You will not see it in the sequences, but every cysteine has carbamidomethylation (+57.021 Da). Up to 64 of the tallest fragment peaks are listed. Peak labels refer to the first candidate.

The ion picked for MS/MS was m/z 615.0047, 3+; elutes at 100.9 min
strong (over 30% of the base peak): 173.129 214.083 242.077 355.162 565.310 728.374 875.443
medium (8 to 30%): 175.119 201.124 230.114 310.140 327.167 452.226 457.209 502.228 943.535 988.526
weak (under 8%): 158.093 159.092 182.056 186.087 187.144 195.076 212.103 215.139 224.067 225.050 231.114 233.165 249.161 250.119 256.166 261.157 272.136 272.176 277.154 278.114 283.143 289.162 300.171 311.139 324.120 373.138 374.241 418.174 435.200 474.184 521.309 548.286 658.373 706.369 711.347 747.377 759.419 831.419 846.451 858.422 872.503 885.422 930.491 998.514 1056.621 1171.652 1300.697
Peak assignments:
374.241 y3 +NLK
521.309 y4 +F
261.157 y4²⁺
658.373 y5 +H
759.419 y6 +T
872.503 y7 +L
943.535 y8 +A
1056.621 y9 +I
1171.652 y10 +D
1300.697 y11 +E
201.124 b2 +SL
706.369 y12-NH3²⁺
173.129 a2
Peptide: SLLTQEDIALTHFNLK (confidence 99%)
PTMs: none | Elemental formula: C83H135N21O26 | Monoisotopic mass: 1841.9887 Da | Share of listed intensity explained: 16% | Bond coverage: 10 of 15 | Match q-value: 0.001 | Cleavage: one end was not made by the enzyme

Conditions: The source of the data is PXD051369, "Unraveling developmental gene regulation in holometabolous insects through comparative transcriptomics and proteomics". The specimen is from Bombyx mori. Recorded for this sample: material: whole animal; time: egg, freshly laid (white); stage: egg. Protein cleavage by trypsin. Data were collected with HCD fragmentation on Orbitrap Exploris 480.